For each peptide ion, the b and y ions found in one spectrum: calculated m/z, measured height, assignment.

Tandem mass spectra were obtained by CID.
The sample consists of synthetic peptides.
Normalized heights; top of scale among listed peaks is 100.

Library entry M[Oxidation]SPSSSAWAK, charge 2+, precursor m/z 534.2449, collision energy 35
> 921.377 6 (b9)
> 920.447 5 (y9)
> 850.340 4 (b8)
> 833.415 100 (y8)
> 736.362 3 (y7)
> 664.261 2 (b7)
> 649.330 7 (y6)
> 562.298 6 (y5)
> 506.192 7 (b5)
> 475.266 5 (y4)
> 460.727 2 (y9^2)
> 419.159 4 (b4)
> 417.211 16 (y8^2)
> 404.229 6 (y3)
> 332.127 3 (b3)
> 235.075 28 (b2)
> 218.150 4 (y2)

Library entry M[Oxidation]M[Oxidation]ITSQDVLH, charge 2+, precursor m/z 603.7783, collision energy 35
> 1059.514 2 (y9)
> 1051.480 13 (b9)
> 938.396 4 (b8)
> 912.479 54 (y8)
> 839.327 8 (b7)
> 799.394 100 (y7)
> 724.300 4 (b6)
> 698.347 38 (y6)
> 611.315 4 (y5)
> 596.242 4 (b5)
> 530.261 3 (y9^2)
> 509.210 16 (b4)
> 483.256 12 (y4)
> 456.743 2 (y8^2)
> 408.162 26 (b3)
> 400.201 2 (y7^2)
> 368.229 9 (y3)
> 295.078 38 (b2)
> 269.161 6 (y2)

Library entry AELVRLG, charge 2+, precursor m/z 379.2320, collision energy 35
> 569.341 4 (b5)
> 557.377 100 (y5)
> 444.293 32 (y4)
> 413.239 5 (b4)
> 345.224 12 (y3)
> 343.713 2 (y6^2)
> 341.716 9 (b6^2)
> 314.171 16 (b3)
> 279.192 5 (y5^2)
> 201.087 51 (b2)
> 189.123 2 (y2)

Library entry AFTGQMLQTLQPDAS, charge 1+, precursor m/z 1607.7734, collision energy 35
> 1502.731 24 (b14)
> 1431.694 3 (b13)
> 1389.668 2 (y13)
> 1316.667 2 (b12)
> 1288.620 4 (y12)
> 1219.614 100 (b11)
> 1091.555 33 (b10)
> 978.471 12 (b9)
> 972.500 3 (y9)
> 877.424 11 (b8)
> 859.416 10 (y8)
> 749.365 5 (b7)
> 731.357 5 (y7)
> 636.281 2 (b6)

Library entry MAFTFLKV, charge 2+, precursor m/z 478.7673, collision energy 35
> 839.448 25 (b7)
> 825.487 40 (y7)
> 754.450 100 (y6)
> 711.353 46 (b6)
> 607.381 35 (y5)
> 598.269 8 (b5)
> 506.334 17 (y4)
> 451.201 25 (b4)
> 420.228 30 (b7^2)
> 413.247 28 (y7^2)
> 377.729 15 (y6^2)
> 359.265 7 (y3)
> 350.153 18 (b3)
> 246.181 17 (y2)
> 203.085 32 (b2)

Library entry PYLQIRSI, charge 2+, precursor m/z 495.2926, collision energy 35
> 892.525 13 (y7)
> 858.483 8 (b7)
> 771.451 7 (b6)
> 729.462 100 (y6)
> 616.378 53 (y5)
> 615.350 9 (b5)
> 502.266 7 (b4)
> 488.319 25 (y4)
> 446.766 7 (y7^2)
> 429.745 56 (b7^2)
> 386.229 25 (b6^2)
> 375.235 24 (y3)
> 374.207 29 (b3)
> 365.235 9 (y6^2)
> 261.123 46 (b2)
> 244.663 3 (y4^2)
> 219.134 5 (y2)

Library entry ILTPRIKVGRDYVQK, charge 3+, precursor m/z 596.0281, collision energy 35
> 978.646 1 (b9)
> 964.521 3 (y8)
> 865.453 3 (y7)
> 836.996 24 (y14^2)
> 822.556 4 (b7)
> 820.486 100 (b14^2)
> 808.431 2 (y6)
> 780.454 62 (y13^2)
> 756.456 41 (b13^2)
> 729.931 14 (y12^2)
> 706.922 16 (b12^2)
> 694.461 4 (b6)
> 652.330 3 (y5)
> 625.391 12 (b11^2)
> 603.354 2 (y10^2)
> 581.377 13 (b5)
> 567.877 12 (b10^2)
> 546.812 4 (y9^2)
> 537.303 9 (y4)
> 489.827 3 (b9^2)
> 482.764 4 (y8^2)
> 433.230 2 (y7^2)
> 374.240 1 (y3)
> 328.223 2 (b3)
> 275.171 1 (y2)
> 227.175 4 (b2)